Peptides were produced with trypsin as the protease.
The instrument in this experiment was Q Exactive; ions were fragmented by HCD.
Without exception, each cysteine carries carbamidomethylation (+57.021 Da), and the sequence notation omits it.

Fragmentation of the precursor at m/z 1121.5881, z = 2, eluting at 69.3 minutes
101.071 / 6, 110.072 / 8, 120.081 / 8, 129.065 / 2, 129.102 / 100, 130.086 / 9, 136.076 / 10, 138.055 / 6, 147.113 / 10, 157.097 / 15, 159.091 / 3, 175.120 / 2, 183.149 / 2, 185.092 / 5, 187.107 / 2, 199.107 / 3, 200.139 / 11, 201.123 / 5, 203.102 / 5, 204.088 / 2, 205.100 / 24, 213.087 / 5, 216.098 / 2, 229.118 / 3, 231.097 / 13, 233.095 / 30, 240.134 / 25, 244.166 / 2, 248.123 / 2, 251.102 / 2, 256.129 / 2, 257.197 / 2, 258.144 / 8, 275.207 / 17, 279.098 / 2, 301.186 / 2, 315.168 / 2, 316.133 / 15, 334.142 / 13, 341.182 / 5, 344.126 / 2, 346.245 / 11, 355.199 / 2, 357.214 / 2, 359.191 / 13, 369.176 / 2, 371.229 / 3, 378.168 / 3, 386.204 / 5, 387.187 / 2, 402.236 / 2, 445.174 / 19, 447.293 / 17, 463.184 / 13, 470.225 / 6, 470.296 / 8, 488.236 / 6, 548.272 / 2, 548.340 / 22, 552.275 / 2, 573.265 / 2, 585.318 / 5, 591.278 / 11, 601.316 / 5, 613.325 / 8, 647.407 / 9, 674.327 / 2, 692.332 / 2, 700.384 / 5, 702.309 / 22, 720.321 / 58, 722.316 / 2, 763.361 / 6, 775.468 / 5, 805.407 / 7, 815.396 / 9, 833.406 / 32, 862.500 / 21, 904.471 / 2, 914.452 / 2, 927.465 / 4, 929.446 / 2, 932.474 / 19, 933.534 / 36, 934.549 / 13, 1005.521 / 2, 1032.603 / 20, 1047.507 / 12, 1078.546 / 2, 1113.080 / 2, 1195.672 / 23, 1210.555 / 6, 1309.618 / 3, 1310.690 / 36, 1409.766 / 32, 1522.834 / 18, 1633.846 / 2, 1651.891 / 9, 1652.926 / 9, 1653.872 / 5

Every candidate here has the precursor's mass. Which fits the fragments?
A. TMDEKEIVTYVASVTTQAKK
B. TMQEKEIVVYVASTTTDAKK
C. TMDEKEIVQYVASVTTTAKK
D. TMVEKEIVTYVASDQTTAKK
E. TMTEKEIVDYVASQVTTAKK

E, peptide TMTEKEIVDYVASQVTTAKK. Per candidate, the matched b and y ions number 12 for A, 4 for B, 6 for C, 7 for D and 25 for E.

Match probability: 0.99
Matched peaks:
mz,ion
129.102,y1-H2O
720.321,b6
1310.690,y12
933.534,y9
1409.766,y13
833.406,b7
233.095,b2
240.134,internal EK-H2O
205.100,a2
1195.672,y11
702.309,b6-H2O
548.340,y5
862.500,y8
1032.603,y10
932.474,b8
445.174,b4-H2O
1522.834,y14
447.293,y4
275.207,y2
316.133,b3-H2O
463.184,b4
334.142,b3
359.191,internal TEK
231.097,internal TE
1047.507,b9
200.139,internal AK
346.245,y3
591.278,b5
136.076,Imm-Y
147.113,y1
1651.891,y15
815.396,b7-H2O
647.407,y6
130.086,y1-NH3
258.144,internal EK
470.296,internal KEIV
805.407,a7
1210.555,b10
488.236,internal TEKE
101.071,Imm-Q
386.204,internal VASQ
341.182,internal TEK-H2O
203.102,internal TT
201.123,internal VT
185.092,internal TT-H2O
775.468,y7
213.087,internal TE-H2O
1309.618,b11
378.168,internal VDY
371.229,internal KEI
573.265,b5-H2O
279.098,internal DY
1113.080,precursor-NH3²⁺
216.098,internal SQ
257.197,y2-H2O
369.176,internal EKE-H2O
251.102,internal DY-CO
387.187,internal EKE
402.236,internal TTAK
914.452,b8-H2O
315.168,internal SQV
301.186,internal TAK
692.332,a6